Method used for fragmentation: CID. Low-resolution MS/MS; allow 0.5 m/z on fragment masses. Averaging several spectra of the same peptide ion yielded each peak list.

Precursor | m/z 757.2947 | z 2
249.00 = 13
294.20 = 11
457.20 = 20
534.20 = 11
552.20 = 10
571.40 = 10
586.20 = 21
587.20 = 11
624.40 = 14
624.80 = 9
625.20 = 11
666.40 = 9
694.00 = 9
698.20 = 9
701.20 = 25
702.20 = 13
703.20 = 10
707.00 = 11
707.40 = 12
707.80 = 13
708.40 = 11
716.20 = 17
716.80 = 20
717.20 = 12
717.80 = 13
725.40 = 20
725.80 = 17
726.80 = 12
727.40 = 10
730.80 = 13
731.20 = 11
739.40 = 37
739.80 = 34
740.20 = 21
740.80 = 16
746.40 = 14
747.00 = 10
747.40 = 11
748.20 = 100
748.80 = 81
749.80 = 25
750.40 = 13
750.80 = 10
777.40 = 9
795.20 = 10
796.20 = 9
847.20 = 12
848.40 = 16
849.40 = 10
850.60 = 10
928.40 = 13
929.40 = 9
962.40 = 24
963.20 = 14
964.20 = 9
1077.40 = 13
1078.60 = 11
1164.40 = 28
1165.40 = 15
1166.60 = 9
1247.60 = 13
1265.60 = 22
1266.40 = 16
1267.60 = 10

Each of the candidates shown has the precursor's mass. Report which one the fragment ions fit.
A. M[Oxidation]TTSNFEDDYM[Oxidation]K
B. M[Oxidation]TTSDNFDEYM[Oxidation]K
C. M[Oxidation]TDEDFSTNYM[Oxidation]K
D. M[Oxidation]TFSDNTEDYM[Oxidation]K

It's B: M[Oxidation]TTSDNFDEYM[Oxidation]K.

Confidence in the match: 0.99
Peaks accounted for: 294.20 y2; 457.20 y3; 586.20 y4; 701.20 y5; 848.40 y6; 962.40 y7; 1077.40 y8; 1164.40 y9; 1265.60 y10; 249.00 b2; 552.20 b5; 928.40 b8; 534.20 b5-H2O; 795.20 b7-H2O; 748.20 precursor-H2O²⁺; 702.20 y5 13C; 849.40 y6 13C; 929.40 b8 13C; 1078.60 y8 13C; 1165.40 y9 13C; 1266.40 y10 13C